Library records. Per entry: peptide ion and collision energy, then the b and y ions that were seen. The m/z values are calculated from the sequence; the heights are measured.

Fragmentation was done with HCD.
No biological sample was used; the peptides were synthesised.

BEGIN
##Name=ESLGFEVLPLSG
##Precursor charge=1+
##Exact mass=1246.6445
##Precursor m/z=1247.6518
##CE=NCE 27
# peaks
* 276.155 -> 3 y3,
* 330.166 -> 3 b3,
* 373.208 -> 79 y4,
* 486.292 -> 58 y5,
* 534.256 -> 23 b5,
* 585.361 -> 4 y6,
* 663.298 -> 31 b6,
* 714.403 -> 3 y7,
* 762.367 -> 96 b7,
* 875.451 -> 100 b8,
* 918.493 -> 2 y9,
* 972.504 -> 10 b9,
* 1031.577 -> 2 y10,
* 1085.588 -> 12 b10,
* 1172.620 -> 9 b11
END

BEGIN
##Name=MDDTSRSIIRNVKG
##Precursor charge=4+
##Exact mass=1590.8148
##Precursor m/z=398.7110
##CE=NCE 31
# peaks
* 204.134 -> 10 y2,
* 247.075 -> 5 b2,
* 343.719 -> 2 y6++,
* 377.232 -> 3 y10+++,
* 410.914 -> 26 y11+++,
* 417.246 -> 2 y4,
* 443.777 -> 2 y8++,
* 449.256 -> 33 y12+++,
* 487.599 -> 100 y13+++,
* 506.268 -> 3 b13+++,
* 521.828 -> 1 y9++,
* 565.344 -> 10 y10++,
* 573.347 -> 6 y5,
* 673.381 -> 13 y12++,
* 686.431 -> 6 y6
END

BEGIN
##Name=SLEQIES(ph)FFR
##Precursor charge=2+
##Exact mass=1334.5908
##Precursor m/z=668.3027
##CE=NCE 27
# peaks
* 175.119 -> 48 y1,
* 201.123 -> 100 b2,
* 322.187 -> 27 y2,
* 330.166 -> 40 b3,
* 458.225 -> 41 b4,
* 568.245 -> 32 y8++,
* 571.309 -> 44 b5,
* 636.254 -> 56 y4,
* 765.297 -> 60 y5,
* 878.381 -> 82 y6,
* 1135.482 -> 48 y8
END

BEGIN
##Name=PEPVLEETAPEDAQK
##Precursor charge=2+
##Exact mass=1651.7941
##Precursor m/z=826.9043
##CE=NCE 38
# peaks
* 147.113 -> 9 y1,
* 227.103 -> 74 b2,
* 275.171 -> 10 y2,
* 324.155 -> 17 b3,
* 346.208 -> 23 y3,
* 423.224 -> 13 b4,
* 461.235 -> 21 y4,
* 536.308 -> 4 b5,
* 590.278 -> 3 y5,
* 665.350 -> 3 b6,
* 687.331 -> 100 y6,
* 758.368 -> 22 y7,
* 859.416 -> 17 y8,
* 988.458 -> 13 y9,
* 1117.501 -> 15 y10,
* 1230.585 -> 14 y11,
* 1329.653 -> 3 y12,
* 1426.706 -> 3 y13
END

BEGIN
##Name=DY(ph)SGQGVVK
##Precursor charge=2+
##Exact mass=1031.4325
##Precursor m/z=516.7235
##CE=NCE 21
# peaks
* 147.113 -> 19 y1,
* 246.181 -> 28 y2,
* 345.250 -> 2 y3,
* 359.064 -> 80 b2,
* 402.271 -> 16 y4,
* 446.096 -> 16 b3,
* 459.210 -> 5 y8++,
* 503.117 -> 2 b4,
* 530.330 -> 5 y5,
* 587.351 -> 27 y6,
* 631.176 -> 5 b5,
* 674.383 -> 100 y7,
* 688.197 -> 2 b6,
* 787.266 -> 13 b7,
* 886.334 -> 9 b8,
* 917.413 -> 1 y8
END

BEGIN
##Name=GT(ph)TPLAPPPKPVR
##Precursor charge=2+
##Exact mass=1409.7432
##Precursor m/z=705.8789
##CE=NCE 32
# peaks
* 175.119 -> 2 y1,
* 347.224 -> 2 y6++,
* 371.240 -> 2 y3,
* 395.750 -> 18 y7++,
* 431.269 -> 5 y8++,
* 536.337 -> 18 y10++,
* 586.861 -> 1 y11++,
* 596.388 -> 3 y5,
* 693.441 -> 9 y6,
* 790.493 -> 100 y7,
* 861.531 -> 16 y8,
* 974.615 -> 4 y9,
* 1071.667 -> 9 y10
END

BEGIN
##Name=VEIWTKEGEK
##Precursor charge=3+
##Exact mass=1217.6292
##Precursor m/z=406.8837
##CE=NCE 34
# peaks
* 147.113 -> 45 y1,
* 229.118 -> 31 b2,
* 276.155 -> 4 y2,
* 295.661 -> 1 y5++,
* 333.177 -> 38 y3,
* 342.202 -> 2 b3,
* 346.185 -> 4 y6++,
* 439.224 -> 32 y7++,
* 462.219 -> 53 y4,
* 495.766 -> 8 y8++,
* 560.288 -> 3 y9++,
* 590.314 -> 43 y5,
* 691.362 -> 100 y6,
* 877.441 -> 69 y7
END

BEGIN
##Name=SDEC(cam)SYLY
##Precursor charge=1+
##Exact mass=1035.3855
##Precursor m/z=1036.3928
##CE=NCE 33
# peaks
* 203.066 -> 65 b2,
* 295.165 -> 19 y2,
* 332.109 -> 100 b3,
* 492.139 -> 47 b4,
* 579.172 -> 32 b5,
* 742.235 -> 20 b6
END

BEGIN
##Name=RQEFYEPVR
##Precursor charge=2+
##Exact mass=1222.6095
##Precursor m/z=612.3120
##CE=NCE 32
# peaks
* 175.119 -> 68 y1,
* 285.167 -> 4 b2,
* 362.674 -> 2 b5++,
* 371.240 -> 78 y3,
* 414.210 -> 13 b3,
* 427.196 -> 4 b6++,
* 475.722 -> 1 b7++,
* 500.283 -> 3 y4,
* 525.256 -> 2 b8++,
* 561.278 -> 10 b4,
* 663.346 -> 6 y5,
* 724.341 -> 19 b5,
* 810.414 -> 22 y6,
* 853.384 -> 100 b6,
* 939.457 -> 15 y7,
* 950.437 -> 3 b7,
* 1049.505 -> 26 b8,
* 1067.516 -> 28 y8
END

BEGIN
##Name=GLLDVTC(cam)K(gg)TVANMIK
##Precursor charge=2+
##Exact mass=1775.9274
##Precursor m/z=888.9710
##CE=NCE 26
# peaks
* 147.113 -> 26 y1,
* 171.113 -> 12 b2,
* 260.197 -> 15 y2,
* 284.197 -> 12 b3,
* 391.237 -> 22 y3,
* 399.224 -> 30 b4,
* 498.292 -> 29 b5,
* 505.280 -> 35 y4,
* 576.317 -> 45 y5,
* 599.340 -> 15 b6,
* 640.328 -> 23 y10++,
* 675.386 -> 19 y6,
* 689.863 -> 38 y11++,
* 747.376 -> 47 y12++,
* 759.371 -> 27 b7,
* 776.433 -> 44 y7,
* 803.918 -> 63 y13++,
* 860.460 -> 19 y14++,
* 1001.508 -> 23 b8,
* 1018.571 -> 22 y8,
* 1102.556 -> 13 b9,
* 1178.602 -> 52 y9,
* 1201.625 -> 19 b10,
* 1272.662 -> 18 b11,
* 1279.650 -> 100 y10,
* 1378.718 -> 31 y11,
* 1386.705 -> 15 b12,
* 1493.745 -> 15 y12,
* 1630.829 -> 15 b14
END

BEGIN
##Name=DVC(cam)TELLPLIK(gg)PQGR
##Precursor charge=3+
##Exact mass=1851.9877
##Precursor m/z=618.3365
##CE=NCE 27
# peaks
* 175.119 -> 2 y1,
* 215.103 -> 23 b2,
* 229.130 -> 6 y4++,
* 350.198 -> 10 y5++,
* 360.199 -> 2 y3,
* 375.133 -> 13 b3,
* 406.741 -> 11 y6++,
* 457.252 -> 66 y4,
* 463.283 -> 2 y7++,
* 511.809 -> 83 y8++,
* 568.351 -> 19 y9++,
* 605.224 -> 4 b5,
* 624.893 -> 2 y10++,
* 689.414 -> 4 y11++,
* 699.390 -> 32 y5,
* 718.308 -> 9 b6,
* 739.938 -> 11 y12++,
* 811.435 -> 3 b13++,
* 812.474 -> 18 y6,
* 819.953 -> 19 y13++,
* 831.392 -> 8 b7,
* 925.558 -> 5 y7,
* 928.444 -> 1 b8,
* 1022.611 -> 100 y8,
* 1135.695 -> 7 y9,
* 1154.613 -> 1 b10,
* 1248.779 -> 2 y10,
* 1377.821 -> 2 y11
END

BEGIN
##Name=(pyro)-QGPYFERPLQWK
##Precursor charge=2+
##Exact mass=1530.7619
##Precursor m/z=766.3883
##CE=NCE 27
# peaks
* 147.113 -> 37 y1,
* 266.114 -> 21 b3,
* 333.192 -> 94 y2,
* 414.248 -> 4 y6++,
* 429.177 -> 29 b4,
* 431.198 -> 2 b7++,
* 461.251 -> 14 y3,
* 478.769 -> 1 y7++,
* 552.303 -> 16 y8++,
* 574.335 -> 1 y4,
* 576.245 -> 17 b5,
* 600.296 -> 3 b10++,
* 671.388 -> 30 y5,
* 682.362 -> 13 y10++,
* 693.336 -> 10 b11++,
* 705.288 -> 6 b6,
* 827.489 -> 26 y6,
* 861.389 -> 34 b7,
* 956.531 -> 25 y7,
* 958.442 -> 2 b8,
* 1071.526 -> 31 b9,
* 1103.600 -> 12 y8,
* 1199.584 -> 100 b10,
* 1266.663 -> 3 y9,
* 1385.664 -> 31 b11
END

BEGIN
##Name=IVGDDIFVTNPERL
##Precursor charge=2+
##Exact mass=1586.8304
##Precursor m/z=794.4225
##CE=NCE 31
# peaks
* 213.160 -> 80 b2,
* 270.181 -> 13 b3,
* 288.203 -> 15 y2,
* 385.208 -> 13 b4,
* 500.235 -> 41 b5,
* 514.298 -> 66 y4,
* 613.319 -> 11 b6,
* 628.341 -> 38 y5,
* 729.389 -> 92 y6,
* 760.388 -> 10 b7,
* 828.457 -> 61 y7,
* 975.526 -> 100 y8,
* 1088.610 -> 16 y9,
* 1203.637 -> 10 y10,
* 1375.685 -> 30 y12
END